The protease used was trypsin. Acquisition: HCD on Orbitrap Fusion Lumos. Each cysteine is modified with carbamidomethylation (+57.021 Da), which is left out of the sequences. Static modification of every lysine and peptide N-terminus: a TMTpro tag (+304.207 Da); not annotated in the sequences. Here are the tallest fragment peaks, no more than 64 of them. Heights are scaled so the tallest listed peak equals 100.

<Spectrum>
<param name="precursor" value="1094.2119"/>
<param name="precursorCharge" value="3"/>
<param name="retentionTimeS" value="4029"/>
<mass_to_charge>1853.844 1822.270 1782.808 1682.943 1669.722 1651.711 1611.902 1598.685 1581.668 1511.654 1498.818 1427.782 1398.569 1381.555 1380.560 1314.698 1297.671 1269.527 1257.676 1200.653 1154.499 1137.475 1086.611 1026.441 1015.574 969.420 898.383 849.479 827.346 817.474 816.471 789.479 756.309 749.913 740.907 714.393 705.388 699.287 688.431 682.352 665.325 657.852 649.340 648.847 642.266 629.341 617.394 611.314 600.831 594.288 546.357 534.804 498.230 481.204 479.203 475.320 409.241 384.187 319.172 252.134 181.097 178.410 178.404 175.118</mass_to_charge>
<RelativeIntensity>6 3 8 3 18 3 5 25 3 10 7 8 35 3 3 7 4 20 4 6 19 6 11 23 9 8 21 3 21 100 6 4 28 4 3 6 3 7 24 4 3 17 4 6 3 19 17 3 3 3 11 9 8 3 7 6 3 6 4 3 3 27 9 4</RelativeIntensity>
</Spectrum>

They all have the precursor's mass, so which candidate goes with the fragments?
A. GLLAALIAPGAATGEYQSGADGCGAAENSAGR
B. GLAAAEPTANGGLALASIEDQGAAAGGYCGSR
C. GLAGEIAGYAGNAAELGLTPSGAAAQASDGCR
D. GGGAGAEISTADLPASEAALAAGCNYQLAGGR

B, sequence GLAAAEPTANGGLALASIEDQGAAAGGYCGSR.

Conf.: 99%
Fragment ions: y1 +R = 175.118, y3 +GS = 319.172, y4 +C = 479.203, y5 +Y = 642.266, y6 +G = 699.287, y7 +G = 756.309, y8 +A = 827.346, y9 +A = 898.383, y10 +A = 969.420, y11 +G = 1026.441, y12 +Q = 1154.499, y13 +D = 1269.527, y14 +E = 1398.569, y15 +I = 1511.654, y16 +S = 1598.685, y17 +A = 1669.722, y18 +L = 1782.808, y19 +A = 1853.844, b2 +GL = 475.320, b3 +A = 546.357, b4 +A = 617.394, b5 +A = 688.431, b6 +E = 817.474, b8 +PT = 1015.574, b9 +A = 1086.611, b10 +N = 1200.653, b11 +G = 1257.676, b12 +G = 1314.698, b13 +L = 1427.782, b14 +A = 1498.818, b15 +L = 1611.902, b16 +A = 1682.943, y12-NH3 = 1137.475, y14-H2O = 1380.560, y14-NH3 = 1381.555, y16-NH3 = 1581.668, y17-H2O = 1651.711, b12-NH3 = 1297.671, a6 = 789.479, internal-PTAN = 384.187, internal-PTANGG = 498.230